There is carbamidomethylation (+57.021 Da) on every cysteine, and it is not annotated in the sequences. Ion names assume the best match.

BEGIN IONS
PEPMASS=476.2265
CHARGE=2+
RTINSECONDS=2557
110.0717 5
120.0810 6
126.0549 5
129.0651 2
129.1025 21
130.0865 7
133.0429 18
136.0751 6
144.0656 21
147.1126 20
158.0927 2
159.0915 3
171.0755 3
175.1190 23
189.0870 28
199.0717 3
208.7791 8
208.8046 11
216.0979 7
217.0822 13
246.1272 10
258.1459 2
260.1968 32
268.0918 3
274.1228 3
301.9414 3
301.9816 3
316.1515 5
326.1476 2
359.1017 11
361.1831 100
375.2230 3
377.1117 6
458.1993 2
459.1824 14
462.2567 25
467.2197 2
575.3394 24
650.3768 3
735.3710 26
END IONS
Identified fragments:
* 129.10 = y1-H2O
* 130.09 = y1-NH3
* 133.04 = immonium C(cam)
* 147.11 = y1
* 189.09 = a2
* 199.07 = b2-H2O
* 217.08 = b2
* 246.13 = internal CI-CO
* 260.20 = y2
* 274.12 = internal CI
* 316.15 = internal ISD
* 359.10 = b3-H2O
* 375.22 = y3
* 377.11 = b3
* 462.26 = y4
* 467.22 = p-H2O++
* 575.34 = y5
* 735.37 = y6
Top hit: DTCISDIK
Match probability: 99%
Mods: only the fixed ones | Elemental formula: C38H66N10O16S | Theoretical neutral mass: 950.4379 Da | Precursor mass error: +0.6 ppm | Backbone bonds with an ion: 6 of 7

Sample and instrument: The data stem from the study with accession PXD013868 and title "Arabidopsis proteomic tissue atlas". The material is from Arabidopsis thaliana. Sample details: strain: Columbia-0; genotype: wild type. Digest: trypsin. Spectra were recorded on Q Exactive HF using HCD fragmentation.